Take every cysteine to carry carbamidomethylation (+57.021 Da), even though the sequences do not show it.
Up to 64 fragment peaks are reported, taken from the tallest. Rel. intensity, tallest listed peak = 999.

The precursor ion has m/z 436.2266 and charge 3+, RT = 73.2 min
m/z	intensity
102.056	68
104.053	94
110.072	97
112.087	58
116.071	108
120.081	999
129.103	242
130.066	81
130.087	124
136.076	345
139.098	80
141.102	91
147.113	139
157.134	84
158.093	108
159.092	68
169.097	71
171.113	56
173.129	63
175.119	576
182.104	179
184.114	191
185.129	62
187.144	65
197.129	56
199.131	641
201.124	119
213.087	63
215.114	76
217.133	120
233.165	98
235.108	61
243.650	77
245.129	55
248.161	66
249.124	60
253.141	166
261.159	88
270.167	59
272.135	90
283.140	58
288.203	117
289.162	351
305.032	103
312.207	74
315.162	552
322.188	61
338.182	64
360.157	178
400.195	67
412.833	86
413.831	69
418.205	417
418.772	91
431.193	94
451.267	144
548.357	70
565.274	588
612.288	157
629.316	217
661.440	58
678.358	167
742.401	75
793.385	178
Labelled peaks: y1+ at 175.119, y2+ at 289.162, y3+ at 418.205, y4+ at 565.274, y4++ at 283.140, y5+ at 678.358, y6+ at 793.385, y1-NH3+ at 158.093, y2-NH3+ at 272.135, y3-H2O+ at 400.195, int(AP-CO) at 141.102, int(AP) at 169.097, int(PF-CO) at 217.133, int(LF-CO) at 233.165, int(PF) at 245.129, int(LF) at 261.159, int(PFD) at 360.157, int(APFD) at 431.193, E immonium at 102.056, R-NH3 immonium at 112.087, F immonium at 120.081
First choice: [Acetyl]-RAPFDLFENR
Certainty: 0.90
PTMs: acetylation on the N-terminus
Calculated monoisotopic mass: 1305.6466 Da
Explained intensity: 45%
Bonds covered: 6 of 9
Protein match: Heat shock protein HSP 90-alpha (HSP90AA1, P07900)
Order not shown by the fragments: R1-F4

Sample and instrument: The biological material was derived from Homo sapiens. Experimental condition: material: bladder tissue; method: LC-MS/MS, Q Exactive HF. Digest: trypsin. The spectra were recorded with HCD fragmentation.